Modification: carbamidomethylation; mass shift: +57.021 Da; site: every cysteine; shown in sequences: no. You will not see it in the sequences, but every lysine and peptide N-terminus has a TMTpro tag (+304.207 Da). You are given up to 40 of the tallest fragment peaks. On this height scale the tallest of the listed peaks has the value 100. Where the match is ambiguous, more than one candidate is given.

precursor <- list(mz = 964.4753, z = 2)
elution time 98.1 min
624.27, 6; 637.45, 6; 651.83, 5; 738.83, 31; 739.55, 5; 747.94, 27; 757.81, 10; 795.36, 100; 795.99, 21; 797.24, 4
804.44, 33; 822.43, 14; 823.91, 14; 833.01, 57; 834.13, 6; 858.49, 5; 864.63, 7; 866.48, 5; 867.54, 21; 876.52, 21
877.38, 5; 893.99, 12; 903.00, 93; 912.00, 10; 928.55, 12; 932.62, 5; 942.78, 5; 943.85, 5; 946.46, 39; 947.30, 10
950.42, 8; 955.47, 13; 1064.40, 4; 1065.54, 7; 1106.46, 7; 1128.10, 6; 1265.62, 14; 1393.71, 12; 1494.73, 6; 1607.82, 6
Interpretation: DSTDVQDSLQTLGSAS - 90%
Mods: only the fixed ones
Theoretical neutral mass: 1926.9343 Da
Precursor mass error: +0.9 ppm
Cleavages seen: 7 of 15
Precursor neutral mass: 1926.936 Da
Order not shown by the fragments: D1-V5, S8-L9, G13-S16
Ions assigned: 804.44: b5-H2O; 822.43: b5; 932.62: b6-H2O; 950.42: b6; 955.47: parent-H2O 2+; 1065.54: b7; 1106.46: y11; 1265.62: b9; 1393.71: b10; 1494.73: b11; 1607.82: b12

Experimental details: In terms of species, the sample is from Rattus norvegicus. Experimental condition: strain: Sprague Dawley; material: supraoptic nucleus (neuronal cell bodies); group: treatments mixed within TMT plex: control and 48 h water deprivation; fraction: 13. Proteolysis was carried out with trypsin. Mass spectrometer: Orbitrap Fusion Lumos. Fragmentation method: CID. Fragments were measured at unit resolution, so match them within 0.5 m/z.